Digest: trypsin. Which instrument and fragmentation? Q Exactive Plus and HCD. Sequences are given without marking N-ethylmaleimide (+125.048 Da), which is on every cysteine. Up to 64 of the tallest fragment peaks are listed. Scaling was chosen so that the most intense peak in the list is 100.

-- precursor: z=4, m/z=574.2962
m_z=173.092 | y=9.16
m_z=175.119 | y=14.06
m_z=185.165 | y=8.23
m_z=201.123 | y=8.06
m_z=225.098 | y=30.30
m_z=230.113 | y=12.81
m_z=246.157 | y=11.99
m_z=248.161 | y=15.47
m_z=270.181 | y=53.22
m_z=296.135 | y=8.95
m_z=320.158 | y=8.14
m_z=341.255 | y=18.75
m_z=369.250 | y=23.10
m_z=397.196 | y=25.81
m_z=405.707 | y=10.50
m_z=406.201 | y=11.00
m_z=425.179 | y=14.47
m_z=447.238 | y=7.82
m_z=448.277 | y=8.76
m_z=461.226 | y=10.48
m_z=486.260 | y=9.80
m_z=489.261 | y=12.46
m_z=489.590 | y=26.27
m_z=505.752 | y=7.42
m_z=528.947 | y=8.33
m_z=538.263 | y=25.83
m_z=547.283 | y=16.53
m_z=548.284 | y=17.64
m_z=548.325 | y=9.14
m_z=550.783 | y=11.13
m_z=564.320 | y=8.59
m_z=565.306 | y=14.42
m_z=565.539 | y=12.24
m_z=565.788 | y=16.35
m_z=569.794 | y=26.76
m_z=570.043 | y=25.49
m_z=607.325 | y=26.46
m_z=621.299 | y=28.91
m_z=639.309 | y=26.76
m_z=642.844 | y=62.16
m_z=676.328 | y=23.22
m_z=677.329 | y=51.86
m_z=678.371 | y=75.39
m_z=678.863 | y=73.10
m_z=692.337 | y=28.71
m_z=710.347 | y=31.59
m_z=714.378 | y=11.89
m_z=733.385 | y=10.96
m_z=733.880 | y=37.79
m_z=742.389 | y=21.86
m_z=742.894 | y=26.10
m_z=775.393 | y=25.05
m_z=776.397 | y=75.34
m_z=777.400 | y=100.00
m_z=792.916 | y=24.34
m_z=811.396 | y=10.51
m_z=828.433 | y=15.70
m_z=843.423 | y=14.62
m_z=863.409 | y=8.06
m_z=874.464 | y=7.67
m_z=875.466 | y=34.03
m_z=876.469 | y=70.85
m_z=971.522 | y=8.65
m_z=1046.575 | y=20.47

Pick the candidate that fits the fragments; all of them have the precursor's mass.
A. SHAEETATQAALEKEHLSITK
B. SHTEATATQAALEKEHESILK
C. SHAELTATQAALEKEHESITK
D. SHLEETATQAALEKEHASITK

Answer C: SHAELTATQAALEKEHESITK. Matched b and y ion counts: 5 for A, 1 for B, 23 for C and 3 for D.

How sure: 99%
Peak labels: 248.161 [y2] | 448.277 [y4] | 714.378 [y6] | 843.423 [y7] | 971.522 [y8] | 486.260 [y8(2+)] | 550.783 [y9(2+)] | 607.325 [y10(2+)] | 642.844 [y11(2+)] | 742.389 [y13(2+)] | 792.916 [y14(2+)] | 528.947 [y14(3+)] | 828.433 [y15(2+)] | 225.098 [b2] | 296.135 [b3] | 425.179 [b4] | 538.263 [b5] | 639.309 [b6] | 320.158 [b6(2+)] | 710.347 [b7] | 811.396 [b8] | 406.201 [b8(2+)] | 505.752 [b10(2+)] | 733.385 [y13-H2O(2+)] | 733.880 [y13-NH3(2+)] | 621.299 [b6-H2O] | 692.337 [b7-H2O] | 397.196 [b8-H2O(2+)] | 461.226 [b9-H2O(2+)] | 569.794 [prec-H2O(4+)] | 570.043 [prec-NH3(4+)] | 173.092 [int TA] | 201.123 [int SI] | 230.113 [int TQ] | 742.894 [y13(2+)+i]